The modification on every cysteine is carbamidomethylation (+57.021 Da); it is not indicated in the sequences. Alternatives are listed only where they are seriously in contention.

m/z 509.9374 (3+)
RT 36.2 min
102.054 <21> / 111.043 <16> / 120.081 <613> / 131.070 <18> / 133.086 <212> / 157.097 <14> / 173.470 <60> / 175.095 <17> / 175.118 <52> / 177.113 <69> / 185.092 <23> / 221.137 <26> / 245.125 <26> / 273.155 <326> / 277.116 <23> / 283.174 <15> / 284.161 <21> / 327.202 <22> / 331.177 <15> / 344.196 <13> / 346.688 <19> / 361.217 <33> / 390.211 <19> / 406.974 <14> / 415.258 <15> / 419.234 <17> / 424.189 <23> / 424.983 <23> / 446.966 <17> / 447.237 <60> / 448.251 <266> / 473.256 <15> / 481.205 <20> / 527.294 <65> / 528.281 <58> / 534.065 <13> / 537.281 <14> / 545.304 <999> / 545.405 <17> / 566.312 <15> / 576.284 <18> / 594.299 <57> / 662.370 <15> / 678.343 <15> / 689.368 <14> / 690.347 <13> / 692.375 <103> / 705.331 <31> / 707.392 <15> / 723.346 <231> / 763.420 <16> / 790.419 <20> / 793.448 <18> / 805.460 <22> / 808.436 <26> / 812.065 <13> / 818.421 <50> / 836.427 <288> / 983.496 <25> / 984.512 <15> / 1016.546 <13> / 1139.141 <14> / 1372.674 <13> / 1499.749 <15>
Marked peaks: [(102.054, "E immonium"), (120.081, "F immonium"), (157.097, "int. PS-CO"), (175.118, "y1"), (185.092, "int. PS"), (245.125, "y2-NH3"), (273.155, "y5++"), (277.116, "int. FE"), (284.161, "int. PSV"), (344.196, "y3-NH3"), (346.688, "y6++"), (361.217, "y3"), (419.234, "a3"), (424.189, "int. FFE"), (447.237, "b3"), (448.251, "y4"), (481.205, "int. GFFE"), (527.294, "y5-H2O"), (528.281, "y5-NH3"), (545.304, "y5"), (566.312, "a4"), (576.284, "b4-H2O"), (594.299, "b4"), (692.375, "y6"), (705.331, "b5-H2O"), (723.346, "b5"), (805.460, "y7"), (808.436, "a6"), (818.421, "b6-H2O"), (836.427, "b6"), (983.496, "b7")]
Suggested sequence: K[GG]GFFELFPSVSR (prob. 99%)
PTMs: a diglycine remnant of ubiquitin on K1
Molecular formula: C72H106N18O19
Calculated mass: 1526.7882 Da
Share of listed intensity explained: 81%
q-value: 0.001
Measured neutral mass: 1526.790 Da
Termini: one end was not made by the enzyme
Residues whose order the peaks leave open: K1-F3, V10-S11

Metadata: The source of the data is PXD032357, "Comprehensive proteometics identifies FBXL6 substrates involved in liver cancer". Sample organism: Mus musculus. Sample details: material: liver tissue; health: hepatocellular carcinoma. The enzyme used for digestion was trypsin. For these measurements the instrument was Orbitrap Fusion and fragmentation was done by HCD.